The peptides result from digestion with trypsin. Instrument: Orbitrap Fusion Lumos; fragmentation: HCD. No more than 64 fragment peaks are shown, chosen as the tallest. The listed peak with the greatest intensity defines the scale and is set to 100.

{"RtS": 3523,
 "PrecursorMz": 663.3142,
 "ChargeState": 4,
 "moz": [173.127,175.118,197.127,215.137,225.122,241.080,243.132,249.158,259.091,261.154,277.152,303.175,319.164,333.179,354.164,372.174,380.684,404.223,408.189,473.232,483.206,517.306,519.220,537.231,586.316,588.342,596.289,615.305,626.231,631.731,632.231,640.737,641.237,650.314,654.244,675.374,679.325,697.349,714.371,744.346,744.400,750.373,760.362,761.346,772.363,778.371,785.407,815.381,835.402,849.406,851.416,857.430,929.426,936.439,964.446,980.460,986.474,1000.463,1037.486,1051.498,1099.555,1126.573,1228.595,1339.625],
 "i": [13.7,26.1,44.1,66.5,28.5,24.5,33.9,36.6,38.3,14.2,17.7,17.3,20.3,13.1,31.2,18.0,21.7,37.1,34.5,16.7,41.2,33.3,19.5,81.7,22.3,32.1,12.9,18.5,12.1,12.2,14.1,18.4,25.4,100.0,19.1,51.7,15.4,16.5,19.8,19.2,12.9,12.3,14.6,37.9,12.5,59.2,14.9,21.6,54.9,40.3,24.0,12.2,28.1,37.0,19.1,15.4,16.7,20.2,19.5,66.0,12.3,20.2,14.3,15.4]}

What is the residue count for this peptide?
A total of 24 residues.

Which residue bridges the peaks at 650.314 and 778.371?
A residue mass of 128.059, that of glutamine (Q), matches the observed gap of 128.057.

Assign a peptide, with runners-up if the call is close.
ELEEISERLEEAGGATSAQIEM[Oxidation]NK
Posterior probability: 99%

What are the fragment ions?
y2	261.154
y3	408.189
y4	537.231
y5	650.314
y6	778.371
y7	849.406
y8	936.439
y9	1037.486
y21+++	760.362
b2	243.132
b3	372.174
b8	986.474
b9	1099.555
b10	1228.595
b11++	679.325
y4-CH4SO	473.232
y4-H2O	519.220
y5-CH4SO	586.316
y6-CH4SO	714.371
y6-NH3	761.346
y6-H2O++	380.684
y7-CH4SO	785.407
b2-H2O	225.122
b3-H2O	354.164
b4-H2O	483.206
b5-H2O	596.289
b11-H2O	1339.625
a2	215.137
int. EE-H2O	241.080
int. EE	259.091